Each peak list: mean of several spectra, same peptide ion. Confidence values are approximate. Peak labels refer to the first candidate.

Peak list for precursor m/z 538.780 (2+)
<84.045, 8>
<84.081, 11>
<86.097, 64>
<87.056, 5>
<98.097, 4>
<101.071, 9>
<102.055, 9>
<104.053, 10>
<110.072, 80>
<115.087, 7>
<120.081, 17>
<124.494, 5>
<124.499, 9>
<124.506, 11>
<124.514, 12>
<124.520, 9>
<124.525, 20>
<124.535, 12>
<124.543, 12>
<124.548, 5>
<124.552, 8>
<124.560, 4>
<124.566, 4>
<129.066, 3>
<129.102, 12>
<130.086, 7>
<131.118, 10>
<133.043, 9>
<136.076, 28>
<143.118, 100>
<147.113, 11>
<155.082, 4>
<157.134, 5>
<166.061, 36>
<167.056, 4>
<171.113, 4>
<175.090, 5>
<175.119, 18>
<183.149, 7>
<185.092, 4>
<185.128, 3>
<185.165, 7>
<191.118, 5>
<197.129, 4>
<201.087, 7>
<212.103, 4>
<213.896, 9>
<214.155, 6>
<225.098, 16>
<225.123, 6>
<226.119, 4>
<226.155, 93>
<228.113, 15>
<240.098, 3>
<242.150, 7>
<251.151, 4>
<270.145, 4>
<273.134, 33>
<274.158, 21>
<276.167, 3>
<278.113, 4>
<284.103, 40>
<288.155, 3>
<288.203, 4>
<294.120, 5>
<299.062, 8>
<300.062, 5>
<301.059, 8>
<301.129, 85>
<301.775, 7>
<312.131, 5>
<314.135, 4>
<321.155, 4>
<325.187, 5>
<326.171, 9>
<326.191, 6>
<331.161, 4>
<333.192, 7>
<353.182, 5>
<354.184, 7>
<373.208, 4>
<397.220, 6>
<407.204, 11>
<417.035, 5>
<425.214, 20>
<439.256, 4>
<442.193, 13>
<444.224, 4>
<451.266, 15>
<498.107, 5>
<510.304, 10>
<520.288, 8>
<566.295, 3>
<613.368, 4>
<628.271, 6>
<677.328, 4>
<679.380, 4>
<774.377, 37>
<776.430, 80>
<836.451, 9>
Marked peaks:
86.097  immonium L/I
110.072  immonium H
136.076  immonium Y
175.119  y1
273.134  a2
301.129  b2
321.155  y2-NH3
326.171  int(PLD)
439.256  int(PLDI)
451.266  y3
566.295  y4
679.380  y5
776.430  y6
What it could be:
- YHPLDIYR | firm, 99%
Mods: none
Explained intensity: 32%

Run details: Taxon: Escherichia coli. Ions fragmented via HCD.